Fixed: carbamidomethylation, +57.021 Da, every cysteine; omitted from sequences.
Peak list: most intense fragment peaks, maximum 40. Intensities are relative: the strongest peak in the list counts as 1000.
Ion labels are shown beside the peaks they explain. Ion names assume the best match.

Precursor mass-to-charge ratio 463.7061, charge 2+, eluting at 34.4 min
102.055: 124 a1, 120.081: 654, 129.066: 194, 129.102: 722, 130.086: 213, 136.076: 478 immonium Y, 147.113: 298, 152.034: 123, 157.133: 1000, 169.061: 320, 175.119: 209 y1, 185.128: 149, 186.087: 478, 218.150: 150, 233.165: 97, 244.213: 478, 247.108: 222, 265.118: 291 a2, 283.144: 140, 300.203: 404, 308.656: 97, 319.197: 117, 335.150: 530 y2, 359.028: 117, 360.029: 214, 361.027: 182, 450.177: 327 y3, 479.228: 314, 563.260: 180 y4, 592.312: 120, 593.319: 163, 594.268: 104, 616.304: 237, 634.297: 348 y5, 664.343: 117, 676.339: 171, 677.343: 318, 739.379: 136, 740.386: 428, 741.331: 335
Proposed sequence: EYAIDCR [high, 99%]
Mods: only the fixed ones | Matched intensity: 22% | Stretches of unproven order: E1-Y2

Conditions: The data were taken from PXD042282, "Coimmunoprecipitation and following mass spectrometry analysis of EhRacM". The specimen is from Entamoeba histolytica HM-1:IMSS. The sample: strain: HM-1:IMSS; material: trophozoites; genotype: empty vector (pEhEx-HA mock); treatment: DSP crosslinking; medium: BIS medium; extract: anti-HA co-immunoprecipitation eluate. Peptides were generated by digestion with trypsin. The instrument in this experiment was Orbitrap Fusion Lumos.